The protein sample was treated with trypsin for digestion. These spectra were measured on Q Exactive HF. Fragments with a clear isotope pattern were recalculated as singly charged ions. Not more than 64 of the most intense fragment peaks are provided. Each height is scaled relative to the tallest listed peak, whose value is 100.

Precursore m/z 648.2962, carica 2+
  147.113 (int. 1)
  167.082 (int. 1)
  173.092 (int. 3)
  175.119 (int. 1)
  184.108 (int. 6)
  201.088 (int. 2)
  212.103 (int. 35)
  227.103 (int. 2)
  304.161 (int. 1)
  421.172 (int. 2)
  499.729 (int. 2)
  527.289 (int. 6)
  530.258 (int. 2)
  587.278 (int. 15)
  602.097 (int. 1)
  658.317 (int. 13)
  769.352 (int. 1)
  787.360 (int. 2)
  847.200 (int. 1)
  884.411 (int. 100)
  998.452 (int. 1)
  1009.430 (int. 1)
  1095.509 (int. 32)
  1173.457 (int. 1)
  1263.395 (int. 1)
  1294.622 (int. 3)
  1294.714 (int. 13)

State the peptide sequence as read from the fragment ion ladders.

The precursor ion at m/z 648.2962 carries charge 2+, so its neutral mass is 1294.578 Da.

Series: y; read from: C-terminus; start: water plus a proton (19.018):
y1 175.119: +156.101 = R
y2 304.161: +129.042 = E
y4 530.258: +226.097 = maybe E + P; order not shown
y5 587.278: +57.020 = G
y6 658.317: +71.039 = A
y7 787.360: +129.043 = E
y8 884.411: +97.051 = P
y9 998.452: +114.041 = N
y10 1095.509: +97.057 = P
Beyond the last y ion, up to the whole peptide (MH+): 200.08 = maybe A + E, or C + P; order not shown

Result: [gap 200.08]PNPEAG[gap 226.097]ER, incomplete where a mass is shown.

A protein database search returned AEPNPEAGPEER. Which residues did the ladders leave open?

200.08 Da is AE, whose residues add up to 200.080.
226.097 Da is PE, whose residues add up to 226.095.
Peptide mass: 1294.579 Da (calculated).

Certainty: 0.99
Fragment assignments:
173.092 a2+
175.119 y1+
184.108 internal PN-CO
201.088 b2+
212.103 internal PN
227.103 internal EP
304.161 y2+
499.729 y9++
530.258 y4+
587.278 y5+
658.317 y6+
769.352 y7-H2O+
787.360 y7+
884.411 y8+
998.452 y9+
1095.509 y10+